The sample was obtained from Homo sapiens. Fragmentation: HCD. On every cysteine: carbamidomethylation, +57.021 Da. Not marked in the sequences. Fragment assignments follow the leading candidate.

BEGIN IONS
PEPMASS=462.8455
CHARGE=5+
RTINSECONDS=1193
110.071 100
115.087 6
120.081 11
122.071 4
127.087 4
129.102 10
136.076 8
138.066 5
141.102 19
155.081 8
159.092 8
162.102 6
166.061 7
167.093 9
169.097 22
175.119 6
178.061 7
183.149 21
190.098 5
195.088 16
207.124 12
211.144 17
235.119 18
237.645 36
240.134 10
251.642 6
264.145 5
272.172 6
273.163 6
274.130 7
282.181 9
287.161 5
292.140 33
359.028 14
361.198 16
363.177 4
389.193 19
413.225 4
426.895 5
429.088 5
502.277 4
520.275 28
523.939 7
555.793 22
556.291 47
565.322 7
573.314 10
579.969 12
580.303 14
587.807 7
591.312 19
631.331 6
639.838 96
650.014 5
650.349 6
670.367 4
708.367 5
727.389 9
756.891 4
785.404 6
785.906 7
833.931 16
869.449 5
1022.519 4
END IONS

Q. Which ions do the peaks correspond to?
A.
y1+ +R: 175.119
y2+ +P: 272.172
y9++: 520.275
y10++ +A: 555.793
y11++ +A: 591.312
y12++ +P: 639.838
y12+++: 426.895
y13++ +H: 708.367
y14++ +P: 756.891
y15++ +G: 785.404
y15+++: 523.939
y16++ +P: 833.931
y16+++: 556.291
y17++ +A: 869.449
y17+++: 579.969
y19+++ +PL: 650.014
b2+ +AP: 169.097
b4+ +GH: 363.177
b6+ +PL: 573.314
b6++: 287.161
y5-NH3+: 565.322
y9-NH3+: 1022.519
y12-NH3++: 631.331
a2+: 141.102
internal PG-CO: 127.087
internal PG: 155.081
internal GH-CO: 167.093
internal PL-CO: 183.149
internal GH: 195.088
internal HP-CO: 207.124
internal PL: 211.144
internal HP: 235.119
internal PAA: 240.134
internal PLA: 282.181
internal PGH: 292.140
internal PGHP: 389.193
internal PGHPL: 502.277
imm(H): 110.071
imm(W): 159.092
y17+++ isotope: 580.303
y19+++ isotope: 650.349
y15++ isotope: 785.906

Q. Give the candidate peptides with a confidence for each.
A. APGHPLAPGPHPAAPSSWGPRPR
Estimated probability: 0.99

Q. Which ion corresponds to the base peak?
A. m/z 110.071 is assigned as imm(H), that is, the immonium ion of histidine.

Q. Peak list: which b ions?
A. b2, b4 and b6.

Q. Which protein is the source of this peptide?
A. Lymphocyte activation gene 3 protein (LAG3, P18627), residues 75 to 97.

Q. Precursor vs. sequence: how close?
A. m/z (calc) = 462.8459; error = -0.8 ppm.